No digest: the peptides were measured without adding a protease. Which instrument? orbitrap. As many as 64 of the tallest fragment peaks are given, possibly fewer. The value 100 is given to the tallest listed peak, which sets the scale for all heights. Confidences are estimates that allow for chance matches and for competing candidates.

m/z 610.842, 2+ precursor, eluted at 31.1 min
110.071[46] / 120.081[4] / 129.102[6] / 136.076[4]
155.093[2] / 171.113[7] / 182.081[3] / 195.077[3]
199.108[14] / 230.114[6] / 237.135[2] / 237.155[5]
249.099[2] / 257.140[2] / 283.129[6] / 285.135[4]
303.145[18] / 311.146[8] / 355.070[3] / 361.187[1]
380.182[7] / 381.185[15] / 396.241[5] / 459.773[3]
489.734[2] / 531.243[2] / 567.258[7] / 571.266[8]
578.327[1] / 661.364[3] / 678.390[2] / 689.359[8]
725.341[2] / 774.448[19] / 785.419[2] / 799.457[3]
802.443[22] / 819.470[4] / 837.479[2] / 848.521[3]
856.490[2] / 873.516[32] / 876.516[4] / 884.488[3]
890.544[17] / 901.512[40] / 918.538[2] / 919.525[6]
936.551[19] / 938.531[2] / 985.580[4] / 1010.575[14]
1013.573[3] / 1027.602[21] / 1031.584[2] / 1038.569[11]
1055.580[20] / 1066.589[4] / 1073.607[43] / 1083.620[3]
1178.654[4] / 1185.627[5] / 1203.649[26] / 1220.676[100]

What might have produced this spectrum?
{"HQRRQLVHF": "99%"}

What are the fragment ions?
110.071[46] imm H / 120.081[4] imm F / 129.102[6] unassigned / 136.076[4] unassigned
155.093[2] unassigned / 171.113[7] unassigned / 182.081[3] unassigned / 195.077[3] unassigned
199.108[14] unassigned / 230.114[6] unassigned / 237.135[2] unassigned / 237.155[5] unassigned
249.099[2] b2-NH3 / 257.140[2] unassigned / 283.129[6] unassigned / 285.135[4] y2-H2O
303.145[18] y2 / 311.146[8] unassigned / 355.070[3] unassigned / 361.187[1] unassigned
380.182[7] unassigned / 381.185[15] unassigned / 396.241[5] unassigned / 459.773[3] b7^2
489.734[2] unassigned / 531.243[2] unassigned / 567.258[7] unassigned / 571.266[8] unassigned
578.327[1] b4 / 661.364[3] unassigned / 678.390[2] unassigned / 689.359[8] b5-NH3
725.341[2] unassigned / 774.448[19] unassigned / 785.419[2] unassigned / 799.457[3] y6
802.443[22] b6-NH3 / 819.470[4] b6 / 837.479[2] unassigned / 848.521[3] unassigned
856.490[2] unassigned / 873.516[32] unassigned / 876.516[4] unassigned / 884.488[3] unassigned
890.544[17] a7 / 901.512[40] b7-NH3 / 918.538[2] b7 / 919.525[6] unassigned
936.551[19] unassigned / 938.531[2] y7-NH3 / 985.580[4] unassigned / 1010.575[14] unassigned
1013.573[3] unassigned / 1027.602[21] unassigned / 1031.584[2] unassigned / 1038.569[11] b8-NH3
1055.580[20] unassigned / 1066.589[4] y8-NH3 / 1073.607[43] unassigned / 1083.620[3] y8
1178.654[4] unassigned / 1185.627[5] unassigned / 1203.649[26] unassigned / 1220.676[100] p

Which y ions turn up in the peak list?
y2, y6 and y8.

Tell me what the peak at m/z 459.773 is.
The m/z 459.773 peak is b7^2, meaning the first 7 residues (HQRRQLV), charge 2+.